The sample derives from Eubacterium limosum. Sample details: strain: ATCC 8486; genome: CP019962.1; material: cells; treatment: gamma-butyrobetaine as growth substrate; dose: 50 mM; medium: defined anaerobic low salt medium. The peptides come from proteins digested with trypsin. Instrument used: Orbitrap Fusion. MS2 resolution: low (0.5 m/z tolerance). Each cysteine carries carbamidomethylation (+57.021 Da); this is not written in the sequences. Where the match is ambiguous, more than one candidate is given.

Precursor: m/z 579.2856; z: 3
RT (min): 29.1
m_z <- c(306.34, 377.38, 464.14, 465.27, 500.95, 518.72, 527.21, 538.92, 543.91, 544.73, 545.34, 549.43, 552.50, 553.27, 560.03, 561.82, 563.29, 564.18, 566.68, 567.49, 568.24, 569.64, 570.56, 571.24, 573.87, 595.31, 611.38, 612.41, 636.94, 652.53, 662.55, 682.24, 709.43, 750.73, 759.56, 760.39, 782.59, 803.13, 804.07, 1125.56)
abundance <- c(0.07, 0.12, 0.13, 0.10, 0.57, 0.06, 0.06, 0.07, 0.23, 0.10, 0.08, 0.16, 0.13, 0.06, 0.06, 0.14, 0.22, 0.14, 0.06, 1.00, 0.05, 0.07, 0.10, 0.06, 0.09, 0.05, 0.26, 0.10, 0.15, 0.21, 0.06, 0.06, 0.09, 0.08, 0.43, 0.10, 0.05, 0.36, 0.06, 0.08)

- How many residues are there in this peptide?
  Number of residues: 16.

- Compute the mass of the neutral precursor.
  1734.835 Da, where the mass equals 3 times (m/z − 1.00728).

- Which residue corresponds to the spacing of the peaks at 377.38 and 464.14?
  A residue mass of 87.03, that of serine (S), matches the observed gap of 86.76.

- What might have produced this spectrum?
  MSTINIAHSGIFSSDR
Assignment confidence: 0.99

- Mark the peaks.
  306.34	y5^2
377.38	y3
464.14	y4
538.92	y10^2
563.29	b11^2
595.31	y11^2
611.38	y5
612.41	y5 iso1
636.94	b12^2
652.53	y12^2
759.56	y14^2
803.13	y15^2
1125.56	b11